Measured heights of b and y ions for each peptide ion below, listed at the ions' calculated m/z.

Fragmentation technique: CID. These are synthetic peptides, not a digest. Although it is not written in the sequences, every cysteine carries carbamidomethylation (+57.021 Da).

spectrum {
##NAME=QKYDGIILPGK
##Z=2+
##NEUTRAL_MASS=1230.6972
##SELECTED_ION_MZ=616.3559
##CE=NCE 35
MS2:
204.134:9 (y2+) / 257.161:3 (b2+) / 296.640:1 (b5++) /
301.187:100 (y3+) / 349.234:1 (y7++) / 353.182:5 (b6++) /
406.747:4 (y8++) / 409.724:3 (b7++) / 414.271:43 (y4+) /
420.224:8 (b3+) / 466.266:4 (b8++) / 488.279:24 (y9++) /
514.792:1 (b9++) / 527.355:34 (y5+) / 535.251:11 (b4+) /
543.303:11 (b10++) / 552.327:14 (y10++) / 592.273:10 (b5+) /
640.439:3 (y6+) / 697.461:32 (y7+) / 705.357:8 (b6+) /
812.488:16 (y8+) / 818.441:11 (b7+) / 931.525:31 (b8+) /
975.551:48 (y9+) / 1028.578:6 (b9+) / 1085.599:11 (b10+) /
1103.646:9 (y10+)
}

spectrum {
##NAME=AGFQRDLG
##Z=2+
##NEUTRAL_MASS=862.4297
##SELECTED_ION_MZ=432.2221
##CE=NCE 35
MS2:
129.066:2 (b2+) / 189.123:6 (y2+) / 276.134:14 (b3+) /
304.150:2 (y3+) / 338.164:9 (b6++) / 368.193:70 (y6++) /
394.706:100 (b7++) / 396.704:13 (y7++) / 404.193:13 (b4+) /
460.251:20 (y4+) / 560.294:12 (b5+) / 588.310:30 (y5+) /
675.321:18 (b6+) / 735.378:8 (y6+) / 788.405:2 (b7+) /
792.400:5 (y7+)
}

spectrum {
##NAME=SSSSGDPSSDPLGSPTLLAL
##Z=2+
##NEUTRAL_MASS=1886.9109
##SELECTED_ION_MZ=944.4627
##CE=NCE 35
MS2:
316.223:10 (y3+) / 349.135:2 (b4+) / 406.157:2 (b5+) /
429.307:6 (y4+) / 521.184:87 (b6+) / 618.237:2 (b7+) /
627.408:43 (y6+) / 705.269:19 (b8+) / 714.440:19 (y7+) /
771.461:34 (y8+) / 792.301:41 (b9+) / 907.328:100 (b10+) /
981.598:73 (y10+) / 1004.380:2 (b11+) / 1096.625:29 (y11+) /
1117.464:66 (b12+) / 1174.486:22 (b13+) / 1183.657:12 (y12+) /
1261.518:49 (b14+) / 1270.689:1 (y13+) / 1367.742:42 (y14+) /
1459.618:10 (b16+) / 1482.769:2 (y15+) / 1539.790:2 (y16+) /
1572.702:26 (b17+) / 1626.822:1 (y17+) / 1685.786:12 (b18+)
}

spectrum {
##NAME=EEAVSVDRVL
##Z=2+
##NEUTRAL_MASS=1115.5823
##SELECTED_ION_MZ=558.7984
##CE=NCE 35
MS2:
231.170:4 (y2+) / 259.092:4 (b2+) / 330.130:6 (b3+) /
387.271:7 (y3+) / 394.237:2 (y7++) / 429.198:16 (b4+) /
429.756:1 (y8++) / 443.717:5 (b8++) / 493.251:26 (b9++) /
494.277:6 (y9++) / 502.298:33 (y4+) / 516.230:3 (b5+) /
601.367:18 (y5+) / 615.298:3 (b6+) / 688.399:100 (y6+) /
730.325:1 (b7+) / 787.467:10 (y7+) / 858.504:9 (y8+) /
886.427:6 (b8+) / 985.495:3 (b9+)
}

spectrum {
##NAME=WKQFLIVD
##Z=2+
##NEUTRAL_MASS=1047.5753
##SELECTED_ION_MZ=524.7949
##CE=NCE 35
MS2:
233.113:34 (y2+) / 315.182:7 (b2+) / 346.197:11 (y3+) /
408.742:22 (b6++) / 431.755:2 (y7++) / 443.240:4 (b3+) /
458.276:93 (b7++) / 459.281:45 (y4+) / 590.309:9 (b4+) /
606.350:4 (y5+) / 703.393:29 (b5+) / 734.408:8 (y6+) /
816.477:100 (b6+) / 862.503:4 (y7+) / 915.545:8 (b7+)
}

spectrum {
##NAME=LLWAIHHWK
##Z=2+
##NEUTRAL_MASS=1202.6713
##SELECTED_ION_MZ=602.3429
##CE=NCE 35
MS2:
227.175:7 (b2+) / 333.192:16 (y2+) / 360.701:1 (y5++) /
367.721:1 (b6++) / 396.219:2 (y6++) / 413.255:8 (b3+) /
436.250:1 (b7++) / 470.251:24 (y3+) / 484.292:21 (b4+) /
489.259:100 (y7++) / 529.290:8 (b8++) / 545.801:24 (y8++) /
607.310:7 (y4+) / 720.394:25 (y5+) / 734.435:16 (b6+) /
791.431:34 (y6+) / 871.494:24 (b7+) / 977.510:33 (y7+) /
1057.573:9 (b8+)
}

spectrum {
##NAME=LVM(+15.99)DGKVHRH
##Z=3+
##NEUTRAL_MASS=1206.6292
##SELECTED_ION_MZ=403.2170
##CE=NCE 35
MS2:
156.077:3 (y1+) / 213.160:10 (b2+) / 225.122:2 (y3++) /
274.656:3 (y4++) / 312.178:2 (y2+) / 360.195:3 (b3+) /
367.214:12 (y6++) / 380.207:2 (b7++) / 424.728:14 (y7++) /
449.237:3 (y3+) / 475.222:3 (b4+) / 498.246:100 (y8++) /
526.787:4 (b9++) / 547.780:20 (y9++) / 548.305:14 (y4+)
}

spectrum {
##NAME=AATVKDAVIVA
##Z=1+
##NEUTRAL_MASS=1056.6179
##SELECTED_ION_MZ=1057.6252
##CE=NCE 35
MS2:
343.198:1 (b4+) / 471.293:2 (b5+) / 586.320:4 (b6+) /
657.357:4 (b7+) / 715.435:4 (y7+) / 756.425:32 (b8+) /
869.509:72 (b9+) / 968.578:100 (b10+) / 986.588:2 (y10+)
}

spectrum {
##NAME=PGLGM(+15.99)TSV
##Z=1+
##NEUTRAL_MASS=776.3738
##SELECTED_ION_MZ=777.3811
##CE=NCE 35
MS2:
268.166:8 (b3+) / 306.166:23 (y3+) / 325.187:17 (b4+) /
453.201:13 (y4+) / 472.222:75 (b5+) / 510.223:25 (y5+) /
573.270:36 (b6+) / 623.307:38 (y6+) / 660.302:100 (b7+) /
680.328:28 (y7+)
}

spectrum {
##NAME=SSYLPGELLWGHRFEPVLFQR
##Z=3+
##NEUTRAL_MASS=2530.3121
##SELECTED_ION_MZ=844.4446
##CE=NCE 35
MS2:
338.135:3 (b3+) / 451.219:2 (b4+) / 693.375:4 (y11++) /
759.451:3 (y6+) / 786.415:9 (y12++) / 822.420:2 (b14++) /
886.941:3 (b15++) / 888.494:1 (y7+) / 899.499:4 (y14++) /
992.531:5 (y16++) / 1041.058:100 (y17++) / 1097.600:5 (y18++) /
1179.108:3 (b20++)
}

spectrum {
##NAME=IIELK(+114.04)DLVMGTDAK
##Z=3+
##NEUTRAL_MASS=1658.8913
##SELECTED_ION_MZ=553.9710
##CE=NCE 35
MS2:
218.150:6 (y2+) / 227.175:19 (b2+) / 311.647:10 (y6++) /
333.177:1 (y3+) / 356.218:11 (b3+) / 361.181:8 (y7++) /
413.737:2 (b6++) / 417.723:1 (y8++) / 434.225:4 (y4+) /
469.302:9 (b4+) / 470.279:14 (b7++) / 475.237:2 (y9++) /
491.246:50 (y5+) / 519.813:42 (b8++) / 585.334:12 (b9++) /
596.306:11 (y10++) / 613.844:2 (b10++) / 622.286:69 (y6+) /
652.848:15 (y11++) / 664.368:2 (b11++) / 711.440:5 (b5+) /
717.369:100 (y12++) / 721.355:21 (y7+) / 773.911:8 (y13++) /
826.467:4 (b6+) / 834.439:1 (y8+) / 939.551:9 (b7+) /
949.466:2 (y9+) / 1038.619:9 (b8+)
}

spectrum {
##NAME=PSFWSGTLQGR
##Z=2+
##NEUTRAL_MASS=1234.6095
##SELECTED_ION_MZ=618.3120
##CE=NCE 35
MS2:
185.092:4 (b2+) / 232.140:6 (y2+) / 332.160:13 (b3+) /
360.199:9 (y3+) / 452.735:3 (y8++) / 473.283:11 (y4+) /
518.240:20 (b4+) / 526.270:6 (y9++) / 569.786:4 (y10++) /
574.331:11 (y5+) / 605.272:10 (b5+) / 631.352:52 (y6+) /
662.293:2 (b6+) / 718.384:100 (y7+) / 763.341:2 (b7+) /
876.425:2 (b8+) / 904.464:81 (y8+) / 1004.484:6 (b9+) /
1051.532:38 (y9+) / 1061.505:1 (b10+) / 1138.564:19 (y10+)
}

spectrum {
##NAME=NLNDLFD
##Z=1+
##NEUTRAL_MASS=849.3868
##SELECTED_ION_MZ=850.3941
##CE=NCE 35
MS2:
342.177:3 (b3+) / 394.197:2 (y3+) / 457.204:16 (b4+) /
509.224:2 (y4+) / 570.288:69 (b5+) / 623.267:9 (y5+) /
717.357:100 (b6+) / 736.351:3 (y6+)
}

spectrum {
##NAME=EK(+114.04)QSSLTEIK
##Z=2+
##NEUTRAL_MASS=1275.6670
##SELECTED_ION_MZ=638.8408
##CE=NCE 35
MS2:
260.197:39 (y2+) / 372.188:24 (b2+) / 389.239:20 (y3+) /
453.251:1 (y8++) / 490.287:50 (y4+) / 500.246:19 (b3+) /
509.246:1 (b8++) / 565.788:2 (b9++) / 574.320:14 (y9++) /
587.278:4 (b4+) / 603.371:25 (y5+) / 674.310:3 (b5+) /
690.403:38 (y6+) / 777.435:87 (y7+) / 787.394:4 (b6+) /
888.442:18 (b7+) / 905.494:100 (y8+) / 1017.485:17 (b8+) /
1130.569:12 (b9+)
}